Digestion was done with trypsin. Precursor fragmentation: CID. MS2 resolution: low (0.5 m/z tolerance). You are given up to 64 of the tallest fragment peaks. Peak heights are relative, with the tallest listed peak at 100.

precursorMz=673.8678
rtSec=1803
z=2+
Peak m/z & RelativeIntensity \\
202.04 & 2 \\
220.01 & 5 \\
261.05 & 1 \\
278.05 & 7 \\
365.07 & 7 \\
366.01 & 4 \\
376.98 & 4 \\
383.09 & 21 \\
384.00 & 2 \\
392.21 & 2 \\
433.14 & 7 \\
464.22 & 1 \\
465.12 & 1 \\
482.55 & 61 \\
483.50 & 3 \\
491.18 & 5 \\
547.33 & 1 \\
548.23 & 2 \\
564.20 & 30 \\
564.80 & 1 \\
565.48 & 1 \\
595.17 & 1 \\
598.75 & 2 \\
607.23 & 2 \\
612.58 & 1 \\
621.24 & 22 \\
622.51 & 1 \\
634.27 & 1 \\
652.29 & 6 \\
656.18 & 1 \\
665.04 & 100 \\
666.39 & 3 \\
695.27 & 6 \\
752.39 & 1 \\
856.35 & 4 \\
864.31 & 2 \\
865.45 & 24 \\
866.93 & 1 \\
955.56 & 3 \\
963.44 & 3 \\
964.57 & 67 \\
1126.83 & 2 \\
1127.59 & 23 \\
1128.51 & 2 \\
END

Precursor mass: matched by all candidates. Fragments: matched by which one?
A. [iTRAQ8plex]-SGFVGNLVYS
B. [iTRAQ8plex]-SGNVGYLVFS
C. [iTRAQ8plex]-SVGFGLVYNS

C fits best.

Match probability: 0.99
Peak annotations:
- y2, 220.01
- y3-18, 365.07
- y3, 383.09
- y3+i, 384.00
- b1, 392.21
- b2, 491.18
- y6, 652.29
- p-18^2, 665.04
- b4, 695.27
- b5, 752.39
- y8, 856.35
- b6, 865.45
- y9, 955.56
- b7, 964.57
- b8, 1127.59
- b8+i, 1128.51